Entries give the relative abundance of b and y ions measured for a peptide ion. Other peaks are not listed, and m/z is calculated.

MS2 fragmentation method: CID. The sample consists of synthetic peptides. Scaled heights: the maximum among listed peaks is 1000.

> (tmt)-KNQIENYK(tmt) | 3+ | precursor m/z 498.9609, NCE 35
mz 236.658 abund 10 b2^2
mz 270.173 abund 30 y2^2
mz 300.687 abund 170 b3^2
mz 327.195 abund 130 y3^2
mz 357.229 abund 810 b4^2
mz 358.265 abund 80 b1
mz 376.276 abund 1000 y1
mz 391.716 abund 200 y4^2
mz 421.750 abund 850 b5^2
mz 448.258 abund 210 y5^2
mz 472.308 abund 330 b2
mz 478.772 abund 760 b6^2
mz 512.287 abund 50 y6^2
mz 539.339 abund 420 y2
mz 560.303 abund 900 b7^2
mz 569.309 abund 40 y7^2
mz 600.367 abund 530 b3
mz 653.382 abund 400 y3
mz 713.451 abund 180 b4
mz 782.425 abund 400 y4
mz 842.493 abund 70 b5
mz 895.509 abund 20 y5

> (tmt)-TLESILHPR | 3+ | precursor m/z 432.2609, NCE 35
mz 175.119 abund 130 y1
mz 205.119 abund 130 y3^2
mz 261.661 abund 270 y4^2
mz 272.172 abund 550 y2
mz 318.203 abund 80 y5^2
mz 331.218 abund 30 b1
mz 361.719 abund 380 y6^2
mz 409.231 abund 1000 y3
mz 426.240 abund 380 y7^2
mz 444.302 abund 100 b2
mz 512.305 abund 310 b7^2
mz 522.315 abund 910 y4
mz 573.345 abund 310 b3
mz 635.399 abund 80 y5
mz 660.377 abund 550 b4
mz 722.431 abund 80 y6
mz 773.461 abund 450 b5
mz 886.545 abund 180 b6

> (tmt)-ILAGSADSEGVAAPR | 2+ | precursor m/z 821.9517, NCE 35
mz 272.172 abund 40 y2
mz 343.254 abund 430 b1
mz 414.246 abund 50 y4
mz 456.338 abund 400 b2
mz 513.314 abund 20 y5
mz 527.375 abund 310 b3
mz 570.336 abund 370 y6
mz 584.397 abund 120 b4
mz 650.828 abund 10 y14^2
mz 671.429 abund 130 b5
mz 699.378 abund 30 y7
mz 742.466 abund 90 b6
mz 786.410 abund 1000 y8
mz 857.493 abund 740 b7
mz 901.437 abund 120 y9
mz 944.525 abund 50 b8
mz 972.474 abund 120 y10
mz 1059.506 abund 130 y11
mz 1073.568 abund 190 b9
mz 1116.528 abund 510 y12
mz 1130.589 abund 90 b10
mz 1187.565 abund 500 y13
mz 1229.657 abund 90 b11
mz 1300.695 abund 680 b12
mz 1371.732 abund 120 b13
mz 1468.785 abund 20 b14

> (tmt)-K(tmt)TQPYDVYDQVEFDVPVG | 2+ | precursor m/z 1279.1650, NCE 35
mz 587.428 abund 10 b1
mz 784.922 abund 60 b9^2
mz 816.534 abund 30 b3
mz 848.951 abund 40 b10^2
mz 898.485 abund 80 b11^2
mz 963.006 abund 110 b12^2
mz 1036.541 abund 90 b13^2
mz 1094.054 abund 710 b14^2
mz 1143.588 abund 1000 b15^2
mz 1191.677 abund 70 b6
mz 1241.649 abund 110 b17^2
mz 1290.746 abund 10 b7
mz 1453.809 abund 20 b8
mz 1568.836 abund 60 b9
mz 1795.963 abund 20 b11

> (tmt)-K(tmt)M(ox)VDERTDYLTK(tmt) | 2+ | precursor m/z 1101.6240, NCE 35
mz 753.471 abund 667 y4
mz 948.559 abund 556 b4
mz 1077.601 abund 111 b5
mz 1254.689 abund 1000 y8
mz 1449.777 abund 222 b8

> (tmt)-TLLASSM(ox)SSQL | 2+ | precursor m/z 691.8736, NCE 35
mz 260.160 abund 30 y2
mz 331.218 abund 10 b1
mz 347.193 abund 10 y3
mz 434.225 abund 30 y4
mz 444.302 abund 50 b2
mz 557.386 abund 130 b3
mz 581.260 abund 20 y5
mz 628.423 abund 1000 b4
mz 668.292 abund 70 y6
mz 715.455 abund 100 b5
mz 755.324 abund 90 y7
mz 802.487 abund 50 b6
mz 826.361 abund 70 y8
mz 939.445 abund 30 y9
mz 949.523 abund 100 b7
mz 1036.555 abund 50 b8
mz 1123.587 abund 90 b9

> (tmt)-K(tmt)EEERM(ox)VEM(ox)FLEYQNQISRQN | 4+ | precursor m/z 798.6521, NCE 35
mz 417.220 abund 40 y3
mz 423.260 abund 10 b3^2
mz 430.223 abund 20 y7^2
mz 487.782 abund 70 b4^2
mz 502.606 abund 10 b8^3
mz 504.252 abund 140 y4
mz 551.618 abund 20 b9^3
mz 575.784 abund 20 y9^2
mz 600.641 abund 70 b10^3
mz 617.337 abund 160 y5
mz 638.335 abund 140 b11^3
mz 639.350 abund 50 b6^2
mz 681.349 abund 440 b12^3
mz 696.847 abund 20 y11^2
mz 716.471 abund 20 b2
mz 735.704 abund 130 b13^3
mz 745.395 abund 80 y6
mz 753.405 abund 50 b8^2
mz 770.381 abund 50 y12^2
mz 778.390 abund 1000 b14^3
mz 783.032 abund 230 y18^3
mz 816.404 abund 260 b15^3
mz 826.923 abund 20 b9^2
mz 843.899 abund 60 y13^2
mz 859.438 abund 580 y7
mz 869.060 abund 30 y20^3
mz 896.785 abund 230 b17^3
mz 900.457 abund 60 b10^2
mz 908.420 abund 20 y14^2
mz 925.796 abund 130 b18^3
mz 956.999 abund 100 b11^2
mz 957.954 abund 70 y15^2
mz 977.830 abund 220 b19^3
mz 987.497 abund 50 y8
mz 1020.516 abund 190 b20^3
mz 1021.521 abund 270 b12^2
mz 1103.052 abund 80 b13^2
mz 1150.560 abund 40 y9
mz 1167.082 abund 80 b14^2
mz 1224.103 abund 20 b15^2
mz 1279.603 abund 20 y10
mz 1288.132 abund 20 b16^2

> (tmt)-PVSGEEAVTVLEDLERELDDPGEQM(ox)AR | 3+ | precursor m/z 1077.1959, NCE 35
mz 804.367 abund 320 y7
mz 837.891 abund 20 y14^2
mz 919.394 abund 80 y8
mz 977.520 abund 10 b16^2
mz 998.536 abund 10 b8
mz 1147.505 abund 10 y10
mz 1156.097 abund 360 b19^2
mz 1213.610 abund 1000 b20^2
mz 1355.169 abund 20 b23^2
mz 1555.805 abund 20 b13